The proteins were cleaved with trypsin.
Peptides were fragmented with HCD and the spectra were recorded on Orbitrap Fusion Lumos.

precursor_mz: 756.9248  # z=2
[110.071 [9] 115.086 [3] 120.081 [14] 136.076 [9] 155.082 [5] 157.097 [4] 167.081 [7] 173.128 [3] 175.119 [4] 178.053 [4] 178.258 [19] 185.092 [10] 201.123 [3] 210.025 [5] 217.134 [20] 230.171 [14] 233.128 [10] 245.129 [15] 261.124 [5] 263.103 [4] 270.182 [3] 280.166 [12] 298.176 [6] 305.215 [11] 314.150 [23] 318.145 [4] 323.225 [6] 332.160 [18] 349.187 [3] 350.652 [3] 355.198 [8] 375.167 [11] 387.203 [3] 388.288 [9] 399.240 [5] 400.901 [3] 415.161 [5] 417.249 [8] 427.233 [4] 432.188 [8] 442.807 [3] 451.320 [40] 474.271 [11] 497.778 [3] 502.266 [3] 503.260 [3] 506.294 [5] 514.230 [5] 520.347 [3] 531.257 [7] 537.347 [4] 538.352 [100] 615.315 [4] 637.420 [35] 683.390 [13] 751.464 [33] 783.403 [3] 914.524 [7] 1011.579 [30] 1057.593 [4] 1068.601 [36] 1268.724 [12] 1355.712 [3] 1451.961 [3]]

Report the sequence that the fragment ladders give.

The precursor appears at m/z 756.9248 with charge 2+; its neutral mass is 1511.835 Da.

y-ion series, C-terminus onward, starting at 19.018 (water plus a proton):
y1 451.320: +432.302 = K(+304.21)
y2 538.352: +87.032 = S
y3 637.420: +99.068 = V
y4 751.464: +114.044 = N
y5 914.524: +163.060 = Y
y6 1011.579: +97.055 = P
y7 1068.601: +57.022 = G
y9 1268.724: +200.123 = perhaps L/I + S, or T + V (order unknown)
From the end of the y ladder to the whole peptide (MH+): 244.12 = perhaps F + P, or L/I + M (order unknown)

From a start of one proton (1.007), the b ions read from the N-terminal end:
b2 245.129: +244.122 = perhaps F + P, or L/I + M (order unknown)
b3 332.160: +87.031 = S
b5 502.266: +170.106 = perhaps A + V, or G + L/I (order unknown)

Across the two ladders, b 332.160 to the complement of y 1068.601: 113.09 = L/I

Result: [244.122]SLGPYNVSK[+304.2071], incomplete where a mass is shown. Any L could be I.

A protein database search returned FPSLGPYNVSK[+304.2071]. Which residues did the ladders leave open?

Gap 244.122 -> FP (244.121)
Peptide mass: 1511.831 Da (calculated).

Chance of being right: 0.99
Annotated peaks:
m/z 120.081: immonium F
m/z 136.076: immonium Y
m/z 155.082: int GP
m/z 157.097: int PS-CO
m/z 167.081: int PS-H2O
m/z 173.128: int SL-CO
m/z 185.092: int PS
m/z 201.123: int SL
m/z 217.134: a2
m/z 233.128: int PY-CO
m/z 245.129: b2
m/z 261.124: int PY
m/z 280.166: int PSL-H2O
m/z 298.176: int PSL
m/z 305.215: cleaved tag
m/z 314.150: b3-H2O
m/z 318.145: int GPY
m/z 332.160: b3
m/z 355.198: int PSLG
m/z 375.167: int PYN
m/z 427.233: b4-H2O
m/z 432.188: int GPYN
m/z 451.320: y1
m/z 474.271: a5
m/z 497.778: y6-NH3^2
m/z 502.266: b5
m/z 506.294: y6^2
m/z 520.347: y2-H2O
m/z 538.352: y2
m/z 615.315: int PSLGPY
m/z 637.420: y3
m/z 683.390: y10^2
m/z 751.464: y4
m/z 914.524: y5
m/z 1011.579: y6
m/z 1068.601: y7
m/z 1268.724: y9